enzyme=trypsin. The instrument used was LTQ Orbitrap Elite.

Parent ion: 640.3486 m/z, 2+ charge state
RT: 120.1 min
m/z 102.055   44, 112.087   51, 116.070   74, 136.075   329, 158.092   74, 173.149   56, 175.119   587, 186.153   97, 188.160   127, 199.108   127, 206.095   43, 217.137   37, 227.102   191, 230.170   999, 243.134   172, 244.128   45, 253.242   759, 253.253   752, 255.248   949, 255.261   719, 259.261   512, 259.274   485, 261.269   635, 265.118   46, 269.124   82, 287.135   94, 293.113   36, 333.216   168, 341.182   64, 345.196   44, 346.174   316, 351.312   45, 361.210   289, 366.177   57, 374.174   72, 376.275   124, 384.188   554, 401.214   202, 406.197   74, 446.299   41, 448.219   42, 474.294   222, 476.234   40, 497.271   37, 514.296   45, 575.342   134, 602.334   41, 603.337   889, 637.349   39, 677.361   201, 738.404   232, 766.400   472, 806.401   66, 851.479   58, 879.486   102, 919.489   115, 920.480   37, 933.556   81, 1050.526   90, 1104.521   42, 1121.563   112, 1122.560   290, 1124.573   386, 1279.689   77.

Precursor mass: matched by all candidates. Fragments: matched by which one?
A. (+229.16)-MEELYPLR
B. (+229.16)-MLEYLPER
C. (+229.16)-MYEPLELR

B, which is (+229.16)-MLEYLPER. Match counts for b and y ions: 3 for A, 11 for B and 3 for C.

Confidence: 99%
Peak labels: 175.119: y1, 401.214: y3, 514.296: y4, 677.361: y5, 806.401: y6, 919.489: y7, 361.210: b1, 474.294: b2, 603.337: b3, 766.400: b4, 879.486: b5, 158.092: y1-NH3, 287.135: y2-NH3, 384.188: y3-NH3, 497.271: y4-NH3, 333.216: a1, 446.299: a2, 575.342: a3, 738.404: a4, 1279.689: p, 406.197: internal LEY, 102.055: immonium E, 112.087: immonium R-NH3, 136.075: immonium Y, 230.170: cleaved tag